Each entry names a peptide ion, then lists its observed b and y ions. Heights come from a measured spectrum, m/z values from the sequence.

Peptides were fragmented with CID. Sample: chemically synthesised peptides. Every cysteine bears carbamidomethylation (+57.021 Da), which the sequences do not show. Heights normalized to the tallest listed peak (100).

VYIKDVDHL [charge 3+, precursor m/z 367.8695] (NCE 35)
132.102 1 y1, 135.084 1 y2++, 242.132 1 y4++, 252.663 1 b4++, 263.139 11 b2
269.161 1 y2, 299.645 1 y5++, 310.176 1 b5++, 363.693 1 y6++, 376.223 1 b3
384.188 1 y3, 417.224 1 b7++, 420.235 100 y7++, 483.256 1 y4, 485.753 5 b8++
501.766 49 y8++, 504.318 1 b4, 598.283 4 y5, 619.345 1 b5, 726.378 1 y6
833.440 1 b7, 839.462 1 y7

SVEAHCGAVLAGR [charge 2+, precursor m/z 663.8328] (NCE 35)
187.108 1 b2, 232.140 4 y2, 303.178 8 y3, 316.150 6 b3, 322.198 1 y7++
371.153 1 b7++, 387.187 3 b4, 402.213 1 y8++, 406.671 1 b8++, 416.262 20 y4
456.206 1 b9++, 470.743 45 y9++, 506.261 43 y10++, 512.748 1 b10++, 515.330 13 y5
524.246 19 b5, 548.266 1 b11++, 570.783 40 y11++, 576.777 1 b12++, 586.367 7 y6
620.317 6 y12++, 643.389 58 y7, 684.277 16 b6, 741.298 3 b7, 803.419 100 y8
812.336 10 b8, 911.404 16 b9, 940.478 48 y9, 1011.515 15 y10, 1024.488 11 b10
1095.525 9 b11, 1140.558 10 y11, 1152.547 2 b12

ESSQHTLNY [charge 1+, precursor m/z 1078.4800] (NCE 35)
304.114 1 b3, 409.208 1 y3, 432.173 1 b4, 510.256 2 y4, 569.231 27 b5
647.315 36 y5, 670.279 46 b6, 775.373 4 y6, 783.363 83 b7, 862.405 22 y7
897.406 100 b8, 949.437 12 y8

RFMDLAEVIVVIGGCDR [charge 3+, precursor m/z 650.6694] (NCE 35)
218.112 1 b3++, 225.592 1 y3++, 254.103 1 y4++, 290.146 2 y2, 304.177 1 b2
332.168 1 b5++, 339.155 1 y6++, 367.686 1 b6++, 388.690 2 y7++, 432.208 2 b7++
435.217 1 b3, 438.224 2 y8++, 450.177 8 y3, 481.742 7 b8++, 494.766 2 y9++
507.198 52 y4, 538.284 18 b9++, 544.300 2 y10++, 550.244 5 b4, 564.219 78 y5
587.818 45 b10++, 608.821 5 y11++, 637.352 62 b11++, 644.340 11 y12++, 663.328 2 b5
677.304 18 y6, 693.894 56 b12++, 700.882 2 y13++, 722.405 100 b13++, 734.365 4 b6
750.916 12 b14++, 758.395 2 y14++, 776.372 11 y7, 823.916 3 y15++, 830.931 5 b15++
863.408 3 b7, 875.440 7 y8, 888.445 9 b16++, 897.450 3 y16++, 962.476 4 b8
988.524 1 y9, 1075.560 3 b9, 1087.593 1 y10, 1174.629 5 b10, 1216.635 1 y11
1273.697 3 b11, 1287.673 1 y12, 1386.781 1 b12, 1443.803 1 b13

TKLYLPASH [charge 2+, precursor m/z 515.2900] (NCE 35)
156.077 18 y1, 230.150 27 b2, 243.109 5 y2, 310.194 1 b5++, 314.146 2 y3
343.234 16 b3, 344.177 2 y6++, 394.239 1 b7++, 411.199 39 y4, 437.755 2 b8++
464.766 8 y8++, 506.297 100 b4, 524.283 15 y5, 619.381 20 b5, 687.346 35 y6
716.434 1 b6, 787.471 4 b7, 800.430 64 y7, 874.503 45 b8